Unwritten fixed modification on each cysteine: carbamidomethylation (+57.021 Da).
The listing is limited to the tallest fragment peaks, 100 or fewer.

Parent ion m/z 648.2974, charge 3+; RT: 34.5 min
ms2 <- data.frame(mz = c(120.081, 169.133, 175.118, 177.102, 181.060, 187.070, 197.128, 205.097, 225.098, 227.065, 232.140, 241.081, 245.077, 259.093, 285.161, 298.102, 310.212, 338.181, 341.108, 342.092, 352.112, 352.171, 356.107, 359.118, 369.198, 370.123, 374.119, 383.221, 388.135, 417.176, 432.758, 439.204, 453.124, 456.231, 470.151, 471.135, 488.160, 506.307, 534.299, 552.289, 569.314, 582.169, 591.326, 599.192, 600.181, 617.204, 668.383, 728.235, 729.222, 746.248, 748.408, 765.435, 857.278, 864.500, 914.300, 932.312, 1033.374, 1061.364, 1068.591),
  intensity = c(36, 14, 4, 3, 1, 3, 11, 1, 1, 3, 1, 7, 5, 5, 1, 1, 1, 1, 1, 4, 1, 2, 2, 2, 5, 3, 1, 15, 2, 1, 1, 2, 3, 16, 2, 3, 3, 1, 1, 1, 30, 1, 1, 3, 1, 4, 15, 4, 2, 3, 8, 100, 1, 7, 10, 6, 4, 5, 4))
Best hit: QDDEEEEGFVPVISHGR
Confidence in the match: firm, 99%
Bond coverage: 14 of 16
Assigned peaks:
175.118  y1
232.140  y2
369.198  y3
456.231  y4
569.314  y5
285.161  y5++
668.383  y6
765.435  y7
383.221  y7++
864.500  y8
432.758  y8++
1068.591  y10
359.118  b3
488.160  b4
617.204  b5
746.248  b6
932.312  b8
352.171  y3-NH3
439.204  y4-NH3
552.289  y5-NH3
748.408  y7-NH3
227.065  b2-NH3
341.108  b3-H2O
342.092  b3-NH3
470.151  b4-H2O
471.135  b4-NH3
599.192  b5-H2O
600.181  b5-NH3
728.235  b6-H2O
729.222  b6-NH3
857.278  b7-H2O
914.300  b8-H2O
1061.364  b9-H2O
169.133  internal VP-CO
177.102  internal GF-CO
187.070  internal EG
197.128  internal VP
205.097  internal GF
225.098  internal SH
241.081  internal EE-H2O
245.077  internal DE
259.093  internal EE
310.212  internal PVI
338.181  internal ISH
356.107  internal DEE-H2O
370.123  internal EEE-H2O
374.119  internal DEE
388.135  internal EEE
534.299  internal PVISH
591.326  internal PVISHG
120.081  imm(F)

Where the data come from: The peptides come from proteins digested with trypsin. Note that the instrument was Orbitrap Fusion.